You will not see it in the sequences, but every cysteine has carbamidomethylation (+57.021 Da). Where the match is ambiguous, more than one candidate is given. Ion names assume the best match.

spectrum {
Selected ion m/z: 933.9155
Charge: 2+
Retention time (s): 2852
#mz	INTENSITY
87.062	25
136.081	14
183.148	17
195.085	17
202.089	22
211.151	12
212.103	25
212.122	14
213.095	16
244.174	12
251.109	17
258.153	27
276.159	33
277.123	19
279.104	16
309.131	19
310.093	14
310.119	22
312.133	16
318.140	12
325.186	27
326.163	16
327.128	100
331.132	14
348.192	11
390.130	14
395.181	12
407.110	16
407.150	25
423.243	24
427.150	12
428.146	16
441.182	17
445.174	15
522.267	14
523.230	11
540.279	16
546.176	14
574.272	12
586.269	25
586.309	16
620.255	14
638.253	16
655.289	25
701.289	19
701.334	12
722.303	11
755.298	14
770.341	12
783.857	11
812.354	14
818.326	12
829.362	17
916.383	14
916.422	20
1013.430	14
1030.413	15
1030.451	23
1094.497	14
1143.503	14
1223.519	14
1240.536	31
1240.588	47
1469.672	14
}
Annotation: 276.159 (y2+ +EK), 586.269 (y4+ +YF), 701.334 (y5+ +D), 829.362 (y6+ +Q), 916.422 (y7+ +S), 1030.451 (y8+ +N), 1143.503 (y9+ +L), 1240.588 (y10+ +P), 1469.672 (y12+ +ND), 783.857 (y13++ +P), 258.153 (y2-H2O+), 812.354 (y6-NH3+), 1013.430 (y8-NH3+), 1223.519 (y10-NH3+), 325.186 (PLN internal), 327.128 (PND internal), 331.132 (SQD internal), 445.174 (NSQD internal), 540.279 (PLNSQ internal)
Call: VSNPNDPLNSQDYFEK [secure]
Modifications: none
Calculated mass: 1865.8432 Da
Explained intensity: 38%
Backbone bonds with an ion: 10 of 15
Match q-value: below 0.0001
Protein: Polyphosphate kinase (ppk, O25654)
Location: 654-669

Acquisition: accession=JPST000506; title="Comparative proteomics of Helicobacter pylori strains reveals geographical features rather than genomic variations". The sample: organism: Helicobacter pylori. Protein cleavage by trypsin.